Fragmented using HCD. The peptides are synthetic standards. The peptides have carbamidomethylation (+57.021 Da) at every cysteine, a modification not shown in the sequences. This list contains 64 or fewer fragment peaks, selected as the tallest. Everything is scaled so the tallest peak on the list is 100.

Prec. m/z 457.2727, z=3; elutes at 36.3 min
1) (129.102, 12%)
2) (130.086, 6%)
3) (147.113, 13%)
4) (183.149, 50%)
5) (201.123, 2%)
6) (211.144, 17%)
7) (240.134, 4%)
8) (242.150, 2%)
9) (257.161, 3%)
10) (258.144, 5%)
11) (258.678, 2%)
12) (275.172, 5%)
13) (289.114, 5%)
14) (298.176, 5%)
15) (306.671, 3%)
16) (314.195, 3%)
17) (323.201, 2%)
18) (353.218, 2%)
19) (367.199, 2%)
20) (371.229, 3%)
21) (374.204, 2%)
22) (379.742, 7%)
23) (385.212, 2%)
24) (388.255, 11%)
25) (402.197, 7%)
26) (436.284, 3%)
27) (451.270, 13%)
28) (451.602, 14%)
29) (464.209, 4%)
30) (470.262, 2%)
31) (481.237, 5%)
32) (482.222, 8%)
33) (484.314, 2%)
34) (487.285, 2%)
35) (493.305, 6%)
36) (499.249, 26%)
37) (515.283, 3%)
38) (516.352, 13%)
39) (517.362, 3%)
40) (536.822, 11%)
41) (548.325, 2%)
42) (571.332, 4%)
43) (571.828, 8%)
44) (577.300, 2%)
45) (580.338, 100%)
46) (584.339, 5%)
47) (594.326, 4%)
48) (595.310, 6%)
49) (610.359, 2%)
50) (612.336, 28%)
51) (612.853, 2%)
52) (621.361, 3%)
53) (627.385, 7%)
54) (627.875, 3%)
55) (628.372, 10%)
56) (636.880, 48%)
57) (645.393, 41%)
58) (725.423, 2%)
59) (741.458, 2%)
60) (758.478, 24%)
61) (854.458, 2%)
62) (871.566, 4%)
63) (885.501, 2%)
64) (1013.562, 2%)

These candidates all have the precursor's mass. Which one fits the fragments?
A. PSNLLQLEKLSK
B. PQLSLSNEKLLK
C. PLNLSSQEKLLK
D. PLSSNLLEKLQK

PLSSNLLEKLQK, candidate D.

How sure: almost certain, 99%
Peak identities: 129.102 is y1-H2O | 130.086 is y1-NH3 | 147.113 is y1 | 183.149 is a2 | 201.123 is int LS | 211.144 is b2 | 242.150 is int LQ | 257.161 is y2-H2O | 258.144 is y2-NH3 | 258.678 is y4 2+ | 275.172 is y2 | 289.114 is int SSN | 298.176 is b3 | 314.195 is y5-H2O 2+ | 323.201 is y5 2+ | 367.199 is b4-H2O | 371.229 is y3-NH3 | 379.742 is y6 2+ | 385.212 is b4 | 388.255 is y3 | 402.197 is int LSSN | 436.284 is y7 2+ | 451.270 is p-H2O 3+ | 451.602 is p-NH3 3+ | 470.262 is int NLLE | 481.237 is b5-H2O | 482.222 is b5-NH3 | 484.314 is int LLEK | 493.305 is y8 2+ | 499.249 is b5 | 516.352 is y4 | 536.822 is y9 2+ | 548.325 is b10 2+ | 571.332 is y10-H2O 2+ | 571.828 is y10-NH3 2+ | 580.338 is y10 2+ | 584.339 is a6 | 594.326 is b6-H2O | 595.310 is b6-NH3 | 612.336 is b6 | 627.385 is y5-H2O | 627.875 is y11-H2O 2+ | 628.372 is y5-NH3 | 636.880 is y11 2+ | 645.393 is y5 | 725.423 is b7 | 758.478 is y6 | 854.458 is b8 | 871.566 is y7